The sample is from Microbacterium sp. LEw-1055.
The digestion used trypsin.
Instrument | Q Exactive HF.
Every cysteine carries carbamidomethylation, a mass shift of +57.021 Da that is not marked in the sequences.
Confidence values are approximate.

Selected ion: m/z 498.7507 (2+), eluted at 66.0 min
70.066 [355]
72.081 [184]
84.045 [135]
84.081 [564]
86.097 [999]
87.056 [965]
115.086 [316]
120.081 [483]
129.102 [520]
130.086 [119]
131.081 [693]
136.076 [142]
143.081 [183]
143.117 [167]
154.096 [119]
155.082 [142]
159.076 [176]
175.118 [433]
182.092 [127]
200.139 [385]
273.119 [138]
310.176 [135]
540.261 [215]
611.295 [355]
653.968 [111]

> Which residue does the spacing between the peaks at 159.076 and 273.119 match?
A difference of 114.043 is observed; it matches asparagine (N), residue mass 114.043.

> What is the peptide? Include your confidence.
SANIASFMR
Confidence: very high, 99%

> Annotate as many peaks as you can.
175.118 (y1 +R), 540.261 (y4 +SFM), 611.295 (y5 +A), 159.076 (b2 +SA), 273.119 (b3 +N), 131.081 (a2), 86.097 (Imm-L/I), 87.056 (Imm-N), 120.081 (Imm-F)

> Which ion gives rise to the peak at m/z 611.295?
Ion y5 is the peak at m/z 611.295: the last 5 residues (ASFMR), charge 1+.

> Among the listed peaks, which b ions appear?
b2 and b3.

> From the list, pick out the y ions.
y1, y4 and y5.